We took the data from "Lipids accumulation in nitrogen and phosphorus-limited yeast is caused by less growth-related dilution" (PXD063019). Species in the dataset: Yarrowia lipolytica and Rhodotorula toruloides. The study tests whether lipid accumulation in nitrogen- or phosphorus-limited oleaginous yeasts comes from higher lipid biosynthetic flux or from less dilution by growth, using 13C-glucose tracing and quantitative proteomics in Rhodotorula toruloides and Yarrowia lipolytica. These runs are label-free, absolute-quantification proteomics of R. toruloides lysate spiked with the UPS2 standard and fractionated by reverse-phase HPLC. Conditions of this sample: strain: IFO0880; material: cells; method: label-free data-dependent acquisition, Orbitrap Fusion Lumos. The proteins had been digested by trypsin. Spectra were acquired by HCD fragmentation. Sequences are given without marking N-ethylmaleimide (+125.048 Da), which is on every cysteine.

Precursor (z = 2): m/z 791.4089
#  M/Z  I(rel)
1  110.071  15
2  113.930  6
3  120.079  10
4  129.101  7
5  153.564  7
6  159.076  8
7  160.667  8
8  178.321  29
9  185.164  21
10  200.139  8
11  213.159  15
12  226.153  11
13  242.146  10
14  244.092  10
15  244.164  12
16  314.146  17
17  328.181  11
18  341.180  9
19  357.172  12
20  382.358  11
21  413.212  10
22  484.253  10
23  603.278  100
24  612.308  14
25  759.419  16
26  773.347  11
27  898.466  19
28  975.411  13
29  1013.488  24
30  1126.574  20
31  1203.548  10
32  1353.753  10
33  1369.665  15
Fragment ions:
y3: 314.15
y4: 413.21
y5: 484.25
y9: 898.47
y10: 1013.49
y11: 1126.57
y13: 1369.67
b2: 213.16
b3: 328.18
y2-H2O: 159.08
a2: 185.16
H immonium: 110.07
Possible identities:
  VLDQLDSVDLAVHAS [confident]
Modified residues: none
Molecular formula: C68H112N18O25
Error: -0.9 ppm
Share of listed intensity explained: 36%
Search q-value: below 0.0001
Neutral mass: 1580.803 Da
Order not fixed by the main ion series: V1-L2, S7-L10, H13-S15